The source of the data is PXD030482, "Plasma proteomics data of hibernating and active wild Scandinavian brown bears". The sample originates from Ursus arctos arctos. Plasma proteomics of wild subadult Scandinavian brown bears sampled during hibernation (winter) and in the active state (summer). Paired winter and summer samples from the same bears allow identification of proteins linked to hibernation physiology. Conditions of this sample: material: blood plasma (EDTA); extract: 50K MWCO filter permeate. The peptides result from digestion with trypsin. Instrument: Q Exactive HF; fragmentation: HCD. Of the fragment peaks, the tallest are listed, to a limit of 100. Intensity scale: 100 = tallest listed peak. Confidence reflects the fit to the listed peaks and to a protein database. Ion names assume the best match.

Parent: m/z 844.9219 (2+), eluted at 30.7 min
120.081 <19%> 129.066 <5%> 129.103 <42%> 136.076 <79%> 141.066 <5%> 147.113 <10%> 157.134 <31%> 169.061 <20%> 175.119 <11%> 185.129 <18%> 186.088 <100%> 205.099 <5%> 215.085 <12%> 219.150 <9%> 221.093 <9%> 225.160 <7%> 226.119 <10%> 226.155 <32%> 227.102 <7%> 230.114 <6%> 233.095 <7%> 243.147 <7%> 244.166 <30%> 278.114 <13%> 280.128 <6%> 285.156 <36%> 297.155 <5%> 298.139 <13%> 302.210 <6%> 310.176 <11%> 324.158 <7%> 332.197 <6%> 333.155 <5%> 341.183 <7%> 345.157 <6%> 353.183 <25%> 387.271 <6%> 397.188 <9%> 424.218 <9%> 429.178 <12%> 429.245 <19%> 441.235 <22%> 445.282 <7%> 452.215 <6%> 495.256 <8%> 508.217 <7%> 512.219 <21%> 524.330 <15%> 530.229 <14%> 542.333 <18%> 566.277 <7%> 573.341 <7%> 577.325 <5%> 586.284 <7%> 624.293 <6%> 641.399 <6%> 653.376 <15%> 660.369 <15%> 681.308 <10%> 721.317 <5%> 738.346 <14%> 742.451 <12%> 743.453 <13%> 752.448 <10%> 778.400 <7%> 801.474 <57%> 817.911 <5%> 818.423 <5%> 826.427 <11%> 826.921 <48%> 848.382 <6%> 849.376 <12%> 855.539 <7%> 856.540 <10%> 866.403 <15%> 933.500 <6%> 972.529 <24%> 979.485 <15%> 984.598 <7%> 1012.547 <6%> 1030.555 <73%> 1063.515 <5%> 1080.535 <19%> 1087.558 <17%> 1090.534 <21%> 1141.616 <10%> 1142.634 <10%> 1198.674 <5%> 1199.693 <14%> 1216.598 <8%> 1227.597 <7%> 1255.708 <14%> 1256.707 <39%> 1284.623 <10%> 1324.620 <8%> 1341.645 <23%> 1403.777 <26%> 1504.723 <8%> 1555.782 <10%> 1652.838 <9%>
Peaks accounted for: 310.176 [y2], 424.218 [y3], 495.256 [y4], 624.293 [y5], 738.346 [y6], 866.403 [y7], 979.485 [y8], 1080.535 [y9], 1227.597 [y10], 1284.623 [y11], 1341.645 [y12], 1504.723 [y13], 185.129 [b2], 721.317 [y6-NH3], 848.382 [y7-H2O], 849.376 [y7-NH3], 1063.515 [y9-NH3], 1324.620 [y12-NH3], 157.134 [a2], 278.114 [internal YGG], 120.081 [imm. F], 136.076 [imm. Y]
Best match: ALYGGFTIQNEANKY
Estimated confidence: 0.99
Formula: C77H113N19O24; Error: +5.1 ppm; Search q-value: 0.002; Residues whose order the peaks leave open: A1-L2, K14-Y15